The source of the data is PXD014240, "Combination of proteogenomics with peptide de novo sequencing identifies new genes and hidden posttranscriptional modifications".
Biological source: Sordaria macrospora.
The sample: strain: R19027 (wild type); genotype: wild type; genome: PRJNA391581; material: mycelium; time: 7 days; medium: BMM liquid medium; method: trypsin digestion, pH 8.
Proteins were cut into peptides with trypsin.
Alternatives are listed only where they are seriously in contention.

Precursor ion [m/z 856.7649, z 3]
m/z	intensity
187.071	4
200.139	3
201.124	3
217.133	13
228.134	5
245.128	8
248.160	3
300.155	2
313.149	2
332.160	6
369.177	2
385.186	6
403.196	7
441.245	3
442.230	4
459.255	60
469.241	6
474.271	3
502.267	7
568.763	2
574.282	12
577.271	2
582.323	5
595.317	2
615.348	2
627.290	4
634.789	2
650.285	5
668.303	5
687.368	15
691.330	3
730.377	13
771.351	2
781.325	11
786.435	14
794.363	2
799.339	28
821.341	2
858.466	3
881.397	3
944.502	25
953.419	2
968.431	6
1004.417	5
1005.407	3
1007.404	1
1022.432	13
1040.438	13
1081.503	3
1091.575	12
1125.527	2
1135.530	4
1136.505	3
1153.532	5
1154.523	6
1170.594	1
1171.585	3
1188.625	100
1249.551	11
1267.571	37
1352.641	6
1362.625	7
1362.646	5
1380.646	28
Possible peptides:
1. EGLSSGHMPGSINIPFSAVLDPNTK, probability 99%
Modified residues: none; Monoisotopic mass: 2567.2690 Da; Mass error: +1.5 ppm; Cleavages seen: 16 of 24; Source protein: Rhodanese domain-containing protein (SMACR_07393, A0A8S8ZGU9); Location: 233-257; Taxon: Sordaria macrospora; Residues the ladder does not order: E1-G2, S4-H7, P9-G10, S17-A18, P22-N23, T24-K25
Peak annotations: 248.160: y2, 459.255: y4, 574.282: y5, 687.368: y6, 786.435: y7, 944.502: y9, 1091.575: y10, 1188.625: y11, 187.071: b2, 300.155: b3, 668.303: b7, 799.339: b8, 953.419: b10, 1040.438: b11, 1153.532: b12, 577.271: b12 2+, 1267.571: b13, 1380.646: b14, 441.245: y4-H2O, 442.230: y4-NH3, 369.177: b4-H2O, 650.285: b7-H2O, 781.325: b8-H2O, 1022.432: b11-H2O, 1135.530: b12-H2O, 1249.551: b13-H2O, 1362.646: b14-H2O, 1125.527: a12, 200.139: internal-IN-CO, 201.124: internal-LS, 217.133: internal-PF-CO, 228.134: internal-IN, 245.128: internal-PF, 313.149: internal-PNT, 332.160: internal-PFS, 403.196: internal-PFSA, 469.241: internal-PGSIN, 502.267: internal-PFSAV, 582.323: internal-PGSINI, 615.348: internal-PFSAVL